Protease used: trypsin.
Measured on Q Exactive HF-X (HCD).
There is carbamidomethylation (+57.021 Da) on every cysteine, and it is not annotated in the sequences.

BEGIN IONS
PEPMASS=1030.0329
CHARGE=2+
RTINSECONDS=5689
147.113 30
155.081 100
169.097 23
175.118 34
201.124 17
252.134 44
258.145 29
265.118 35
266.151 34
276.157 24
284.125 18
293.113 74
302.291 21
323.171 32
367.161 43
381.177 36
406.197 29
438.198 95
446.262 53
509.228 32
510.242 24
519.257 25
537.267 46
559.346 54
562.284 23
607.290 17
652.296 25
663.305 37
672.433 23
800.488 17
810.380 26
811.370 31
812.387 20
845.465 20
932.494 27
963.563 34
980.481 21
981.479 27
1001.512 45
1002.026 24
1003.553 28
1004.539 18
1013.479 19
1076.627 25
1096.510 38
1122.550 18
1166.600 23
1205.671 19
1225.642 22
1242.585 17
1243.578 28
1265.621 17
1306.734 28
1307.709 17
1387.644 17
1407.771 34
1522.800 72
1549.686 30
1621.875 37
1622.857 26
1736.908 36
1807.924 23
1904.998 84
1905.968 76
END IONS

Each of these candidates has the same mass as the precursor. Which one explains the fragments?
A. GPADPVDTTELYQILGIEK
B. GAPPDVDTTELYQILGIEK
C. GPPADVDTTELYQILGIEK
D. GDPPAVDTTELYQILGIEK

C, sequence GPPADVDTTELYQILGIEK. b and y ions matched in the spectrum: 21 for A, 21 for B, 25 for C and 20 for D.

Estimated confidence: secure, 99%
Peak assignments: 155.081 b2+, 438.198 b5+, 1904.998 y17+, 1522.800 y13+, 559.346 y5+, 446.262 y4+, 537.267 b6+, 1001.512 y18++, 252.134 b3+, 1096.510 b11+, 1621.875 y14+, 381.177 int. PPAD, 1736.908 y15+, 963.563 y8+, 266.151 int. PPA, 1407.771 y12+, 323.171 b4+, 147.113 y1+, 406.197 int. ELY, 258.145 y2-H2O+, 1306.734 y11+, 1076.627 y9+, 519.257 b6-H2O+, 652.296 b7+, 276.157 y2+, 672.433 y6+, 1807.924 y16+, 169.097 int. PA, 1205.671 y10+, 284.125 int. PAD, 800.488 y7+, 1387.644 b13+